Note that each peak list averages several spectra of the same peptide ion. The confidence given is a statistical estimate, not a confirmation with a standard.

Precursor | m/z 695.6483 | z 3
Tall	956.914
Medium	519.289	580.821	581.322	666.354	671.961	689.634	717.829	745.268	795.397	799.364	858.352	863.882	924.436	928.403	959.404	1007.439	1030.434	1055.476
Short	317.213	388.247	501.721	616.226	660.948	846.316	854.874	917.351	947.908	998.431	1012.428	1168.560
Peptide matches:
- ATGEEYHELMEEFMAAVK (confidence 0.99)
Calculated monoisotopic mass: 2083.9231 Da; Residues whose order the peaks leave open: H7-E8, A16-K18
Assigned peaks:
- y16++, 956.914
- y6, 666.354
- y8, 924.436
- y7, 795.397
- y17++, 1007.439
- precursor-H2O+++, 689.634
- y14++, 863.882
- y5, 519.289
- y9, 1055.476
- y12++, 717.829
- y13++, 799.364
- b9, 1030.434
- y17+++, 671.961
- y15++, 928.403
- y4, 388.247
- y16-H2O++, 947.908
- b8, 917.351
- b9-H2O, 1012.428
- y3, 317.213
- y10, 1168.560
- y14-H2O++, 854.874
- y17-H2O++, 998.431

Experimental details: Sample: Zea mays. Spectra were acquired by CID fragmentation.